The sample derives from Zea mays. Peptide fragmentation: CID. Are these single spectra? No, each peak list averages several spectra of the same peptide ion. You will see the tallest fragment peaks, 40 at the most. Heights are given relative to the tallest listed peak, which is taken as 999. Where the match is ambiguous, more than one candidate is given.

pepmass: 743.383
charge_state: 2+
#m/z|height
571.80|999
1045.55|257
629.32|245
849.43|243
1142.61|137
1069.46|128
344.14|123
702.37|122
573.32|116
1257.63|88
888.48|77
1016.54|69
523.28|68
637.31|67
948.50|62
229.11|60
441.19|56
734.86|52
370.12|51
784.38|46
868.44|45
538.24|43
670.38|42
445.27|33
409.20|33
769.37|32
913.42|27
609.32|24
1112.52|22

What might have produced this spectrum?
- VEDPPVFEQAVQK | secure

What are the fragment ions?
y10 2+ (571.80) | y9 (1045.55) | y11 2+ (629.32) | y7 (849.43) | y10 (1142.61) | b3 (344.14) | y6 (702.37) | y11 (1257.63) | y9 2+ (523.28) | b6 (637.31) | y8 (948.50) | b2 (229.11) | b4 (441.19) | parent-NH3 2+ (734.86) | b7 (784.38) | b5 (538.24) | y4 (445.27) | internal-DPPV (409.20) | b8 (913.42) | a6 (609.32) | b10 (1112.52)